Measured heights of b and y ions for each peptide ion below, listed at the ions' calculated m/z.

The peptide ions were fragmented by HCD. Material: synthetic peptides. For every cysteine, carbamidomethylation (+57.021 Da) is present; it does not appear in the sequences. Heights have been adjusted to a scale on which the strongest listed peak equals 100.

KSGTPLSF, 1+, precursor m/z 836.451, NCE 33
216.134	6	b2+
253.118	22	y2+
366.202	5	y3+
374.203	34	b4+
463.255	100	y4+
471.256	6	b5+
564.303	8	y5+
584.340	23	b6+
671.372	24	b7+

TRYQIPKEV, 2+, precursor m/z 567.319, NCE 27
247.129	5	y2+
258.156	2	b2+
331.685	2	b5++
375.224	3	y3+
380.211	4	b6++
444.259	4	b7++
472.277	41	y4+
508.780	78	b8++
549.278	11	b4+
585.361	2	y5+
662.362	100	b5+
759.415	3	b6+
876.483	2	y7+
887.510	28	b7+

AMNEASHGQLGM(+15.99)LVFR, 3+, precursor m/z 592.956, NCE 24
175.119	6	y1+
203.085	12	b2+
317.128	3	b3+
341.191	2	y5++
369.702	2	y6++
421.256	5	y3+
446.170	2	b4+
463.693	2	b9++
534.340	6	y4+
622.263	3	b12++
630.830	5	y11++
666.348	19	y12++
730.869	12	y13++
738.397	7	y6+
787.891	100	y14++
851.481	3	y7+
853.411	6	y15++
926.378	4	b9+

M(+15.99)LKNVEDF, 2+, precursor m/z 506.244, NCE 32
166.086	100	y1+
261.127	11	b2+
281.113	53	y2+
389.222	9	b3+
503.265	21	b4+
602.333	38	b5+
731.376	16	b6+
751.362	6	y6+
846.403	23	b7+

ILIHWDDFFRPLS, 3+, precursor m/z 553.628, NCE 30
106.050	27	y1+
110.071	24	H immonium
227.175	35	b2+
447.229	8	b7++
472.288	28	y4+
619.356	73	y5+
660.312	100	y10++
672.348	22	b10++
716.854	56	y11++
766.425	33	y6+
773.396	69	y12++
778.425	13	b6+
881.452	20	y7+
893.452	29	b7+
996.479	24	y8+
1182.558	62	y9+

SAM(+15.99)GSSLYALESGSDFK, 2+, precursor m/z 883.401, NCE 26
147.113	6	y1+
159.076	5	b2+
294.181	19	y2+
306.112	15	b3+
363.133	15	b4+
409.208	7	y3+
450.165	16	b5+
496.240	7	y4+
537.197	6	b6+
553.262	19	y5+
640.294	53	y6+
650.281	13	b7+
769.336	52	y7+
804.367	28	y15++
813.345	12	b8+
839.885	2	y16++
882.420	56	y8+
884.382	10	b9+
953.457	91	y9+
997.466	8	b10+
1116.521	100	y10+
1126.509	6	b11+
1229.605	29	y11+
1316.637	37	y12+
1403.669	12	y13+
1460.690	31	y14+

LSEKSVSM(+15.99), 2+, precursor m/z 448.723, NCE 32
166.053	68	y1+
201.123	26	b2+
253.085	64	y2+
352.154	6	y3+
439.186	12	y4+
458.261	4	b4+
545.293	10	b5+
567.281	27	y5+
644.361	7	b6+
696.323	40	y6+
731.393	4	b7+
783.355	100	y7+

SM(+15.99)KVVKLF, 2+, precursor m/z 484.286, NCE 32
166.086	100	y1+
235.075	62	b2+
279.170	66	y2+
345.204	13	b6++
363.170	25	b3+
367.252	25	y6++
401.746	61	b7++
407.265	58	y3+
440.770	19	y7++
462.238	61	b4+
506.334	40	y4+
561.307	60	b5+
605.402	36	y5+
689.401	29	b6+
733.497	82	y6+
802.486	14	b7+

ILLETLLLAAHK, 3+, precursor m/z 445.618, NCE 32
147.113	9	y1+
213.627	2	y4++
227.175	81	b2+
270.169	6	y5++
284.172	59	y2+
326.711	6	y6++
340.259	11	b3+
355.209	36	y3+
383.253	4	y7++
426.246	85	y4+
433.777	11	y8++
469.302	5	b4+
498.298	7	y9++
539.330	100	y5+
554.840	13	y10++
570.350	21	b5+
611.382	4	y11++
652.414	70	y6+
683.434	10	b6+
765.498	25	y7+
796.518	1	b7+
866.546	55	y8+
995.588	29	y9+
1108.672	3	y10+

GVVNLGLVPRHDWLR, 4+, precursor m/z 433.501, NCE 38
157.097	26	b2+
175.119	65	y1+
256.166	3	b3+
288.203	6	y2+
363.688	5	y5++
474.282	71	y3+
490.265	69	y7++
539.799	29	y8++
589.309	12	y4+
596.341	26	y9++
624.852	100	y10++
681.394	41	y11++
726.368	21	y5+
738.415	25	y12++
979.522	5	y7+